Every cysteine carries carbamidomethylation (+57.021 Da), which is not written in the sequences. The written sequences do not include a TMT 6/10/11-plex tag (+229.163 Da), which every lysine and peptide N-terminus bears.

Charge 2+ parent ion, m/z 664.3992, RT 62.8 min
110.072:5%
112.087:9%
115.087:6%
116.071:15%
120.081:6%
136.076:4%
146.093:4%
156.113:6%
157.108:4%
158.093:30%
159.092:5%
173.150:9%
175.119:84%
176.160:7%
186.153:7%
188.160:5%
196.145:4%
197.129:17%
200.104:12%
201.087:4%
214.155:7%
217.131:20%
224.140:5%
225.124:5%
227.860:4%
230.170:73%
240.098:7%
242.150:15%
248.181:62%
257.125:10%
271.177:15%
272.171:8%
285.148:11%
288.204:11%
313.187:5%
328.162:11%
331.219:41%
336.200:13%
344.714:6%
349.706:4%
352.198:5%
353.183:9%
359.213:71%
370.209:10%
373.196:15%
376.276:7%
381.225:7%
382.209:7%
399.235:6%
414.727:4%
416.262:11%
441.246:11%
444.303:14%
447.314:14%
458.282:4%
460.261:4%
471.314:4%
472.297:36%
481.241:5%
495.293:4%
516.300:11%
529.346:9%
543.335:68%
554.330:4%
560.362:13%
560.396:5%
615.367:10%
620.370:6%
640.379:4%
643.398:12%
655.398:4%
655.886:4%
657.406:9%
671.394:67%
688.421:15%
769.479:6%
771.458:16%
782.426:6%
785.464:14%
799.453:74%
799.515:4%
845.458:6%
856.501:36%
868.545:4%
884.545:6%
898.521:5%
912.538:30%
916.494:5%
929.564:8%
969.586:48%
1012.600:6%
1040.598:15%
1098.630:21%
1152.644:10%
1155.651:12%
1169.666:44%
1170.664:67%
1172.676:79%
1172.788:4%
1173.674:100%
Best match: EIAQQLQLR
Match confidence: 99%
Modifications: only the fixed ones; Formula: C55[13C]4H103N16[15N]O17; Calculated mass: 1326.7822 Da; Precursor error: +1.2 ppm; Share of listed intensity explained: 54%; Source protein: procollagen-proline 4-dioxygenase (PH4alphaEFB, Q9VA69); Position in protein: 260-268; Species: Drosophila melanogaster; Observed mass: 1326.784 Da; Order not fixed by the main ion series: none
Peaks accounted for: imm. R-NH3 112.09; y1-H2O 157.11; y1-NH3 158.09; y1 175.12; AQ internal 200.10; QL-CO internal 214.16; tag ion 230.17; QL internal 242.15; QQ internal 257.13; y2-NH3 271.18; y2 288.20; IAQ internal 313.19; AQQ internal 328.16; a1 331.22; b1 359.21; QQL internal 370.21; y3-NH3 399.24; y3 416.26; IAQQ internal 441.25; a2 444.30; b2 472.30; y4 529.35; b3 543.34; y5-NH3 640.38; a4 643.40; prec-H2O++ 655.40; prec-NH3++ 655.89; y5 657.41; b4 671.39; a5 771.46; b5-NH3 782.43; y6 785.46; b5 799.45; y7 856.50; a6 884.55; b6 912.54; y8 969.59; a7 1012.60; b7 1040.60

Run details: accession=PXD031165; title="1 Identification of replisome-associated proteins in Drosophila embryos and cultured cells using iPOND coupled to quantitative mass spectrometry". The biological material was derived from Drosophila melanogaster. Peptides were produced with trypsin as the protease. Fragmentation technique: HCD.